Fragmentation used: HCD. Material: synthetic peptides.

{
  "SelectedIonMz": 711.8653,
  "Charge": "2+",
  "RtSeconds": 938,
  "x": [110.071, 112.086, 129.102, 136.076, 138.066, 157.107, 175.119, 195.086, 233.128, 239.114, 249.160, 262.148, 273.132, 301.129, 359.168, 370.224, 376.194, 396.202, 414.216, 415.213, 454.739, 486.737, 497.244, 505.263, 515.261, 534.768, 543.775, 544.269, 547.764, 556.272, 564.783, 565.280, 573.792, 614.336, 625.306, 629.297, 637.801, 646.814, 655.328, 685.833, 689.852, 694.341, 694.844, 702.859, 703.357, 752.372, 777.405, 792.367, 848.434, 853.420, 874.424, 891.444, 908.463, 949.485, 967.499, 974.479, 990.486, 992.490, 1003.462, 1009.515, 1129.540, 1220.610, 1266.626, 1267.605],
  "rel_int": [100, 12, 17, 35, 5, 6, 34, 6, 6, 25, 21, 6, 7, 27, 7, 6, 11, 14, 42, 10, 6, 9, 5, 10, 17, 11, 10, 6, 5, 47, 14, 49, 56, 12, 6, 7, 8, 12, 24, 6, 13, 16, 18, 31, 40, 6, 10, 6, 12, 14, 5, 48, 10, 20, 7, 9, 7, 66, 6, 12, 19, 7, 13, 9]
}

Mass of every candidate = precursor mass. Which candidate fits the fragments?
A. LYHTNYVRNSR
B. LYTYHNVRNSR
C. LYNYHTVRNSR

Best fit: A

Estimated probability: 99%
Ion assignments: 110.071 (imm(H)); 112.086 (imm(R-NH3)); 136.076 (imm(Y)); 157.107 (y1-H2O); 175.119 (y1); 239.114 (HT internal); 249.160 (a2); 262.148 (y2); 273.132 (YH-CO internal); 301.129 (YH internal); 359.168 (y3-NH3); 376.194 (y3); 396.202 (b3-H2O); 414.216 (b3); 454.739 (y7++); 497.244 (b4-H2O); 505.263 (y8++); 515.261 (b4); 564.783 (y9-H2O++); 565.280 (y9-NH3++); 573.792 (y9++); 614.336 (y5-NH3); 629.297 (b5); 646.814 (y10-NH3++); 655.328 (y10++); 702.859 (p-H2O++); 703.357 (p-NH3++); 777.405 (y6-NH3); 792.367 (b6); 874.424 (b7-NH3); 891.444 (b7); 908.463 (y7); 992.490 (y8-NH3); 1009.515 (y8); 1129.540 (y9-NH3)